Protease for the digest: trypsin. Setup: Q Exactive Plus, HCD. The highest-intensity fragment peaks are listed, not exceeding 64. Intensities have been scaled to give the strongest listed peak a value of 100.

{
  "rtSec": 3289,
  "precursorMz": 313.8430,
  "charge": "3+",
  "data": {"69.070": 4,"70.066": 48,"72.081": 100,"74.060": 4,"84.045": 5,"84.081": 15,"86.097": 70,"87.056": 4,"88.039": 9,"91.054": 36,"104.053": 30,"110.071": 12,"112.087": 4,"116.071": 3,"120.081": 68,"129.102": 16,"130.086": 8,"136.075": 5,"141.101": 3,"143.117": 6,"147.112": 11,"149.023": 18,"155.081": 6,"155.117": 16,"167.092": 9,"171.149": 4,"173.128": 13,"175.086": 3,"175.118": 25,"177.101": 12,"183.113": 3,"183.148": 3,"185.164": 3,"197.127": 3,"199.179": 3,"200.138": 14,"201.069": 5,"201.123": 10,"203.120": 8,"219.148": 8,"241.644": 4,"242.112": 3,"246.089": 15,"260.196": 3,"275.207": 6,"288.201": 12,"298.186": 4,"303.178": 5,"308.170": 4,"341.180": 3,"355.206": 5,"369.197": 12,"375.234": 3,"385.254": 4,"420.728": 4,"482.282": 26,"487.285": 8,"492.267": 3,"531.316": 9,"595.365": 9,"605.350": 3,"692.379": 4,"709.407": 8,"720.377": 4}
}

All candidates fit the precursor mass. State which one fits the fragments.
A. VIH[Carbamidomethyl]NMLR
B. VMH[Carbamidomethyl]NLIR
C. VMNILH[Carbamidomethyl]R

C = VMNILH[Carbamidomethyl]R.

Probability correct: 90%
Explained peaks:
72.081	imm V
86.097	imm L/I
87.056	imm N
104.053	imm M
110.071	imm H
112.087	imm R-17
175.118	y1
203.120	a2
241.644	y3^2+
246.089	int(MN)
298.186	y4^2+
308.170	parent-17^3+
355.206	y5^2+
369.197	y2
420.728	y6^2+
482.282	y3
595.365	y4
692.379	y5-17
709.407	y5